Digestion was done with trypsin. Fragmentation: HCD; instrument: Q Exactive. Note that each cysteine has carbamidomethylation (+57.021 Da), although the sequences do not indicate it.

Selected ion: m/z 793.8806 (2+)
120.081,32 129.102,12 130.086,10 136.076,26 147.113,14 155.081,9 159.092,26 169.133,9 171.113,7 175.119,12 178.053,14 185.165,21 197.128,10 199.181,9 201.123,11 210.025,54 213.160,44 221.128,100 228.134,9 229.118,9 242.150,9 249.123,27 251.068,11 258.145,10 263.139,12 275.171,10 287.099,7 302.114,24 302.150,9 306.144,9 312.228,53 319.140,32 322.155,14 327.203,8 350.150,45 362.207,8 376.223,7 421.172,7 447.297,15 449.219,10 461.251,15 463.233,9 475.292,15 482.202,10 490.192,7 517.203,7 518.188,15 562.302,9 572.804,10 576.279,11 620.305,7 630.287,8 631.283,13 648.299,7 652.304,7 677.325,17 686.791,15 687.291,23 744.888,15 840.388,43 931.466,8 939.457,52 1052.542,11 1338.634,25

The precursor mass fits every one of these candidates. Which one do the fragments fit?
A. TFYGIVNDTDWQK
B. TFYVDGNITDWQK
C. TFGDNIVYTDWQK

C, which is TFGDNIVYTDWQK.

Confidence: 99%
Fragment annotation: F immonium at 120.081, y1-H2O+ at 129.102, y1-NH3+ at 130.086, Y immonium at 136.076, y1+ at 147.113, W immonium at 159.092, int(IV-CO) at 185.165, int(IV) at 213.160, a2+ at 221.128, int(NI) at 228.134, b2+ at 249.123, y2-NH3+ at 258.145, int(VY) at 263.139, y2+ at 275.171, int(GDN) at 287.099, int(DW) at 302.114, b3+ at 306.144, int(NIV) at 327.203, int(IVY) at 376.223, b4+ at 421.172, y3+ at 461.251, b5-H2O+ at 517.203, b5-NH3+ at 518.188, y4+ at 576.279, a6+ at 620.305, b6-H2O+ at 630.287, b6+ at 648.299, y5+ at 677.325, y6+ at 840.388, y7+ at 939.457, y8+ at 1052.542, y11+ at 1338.634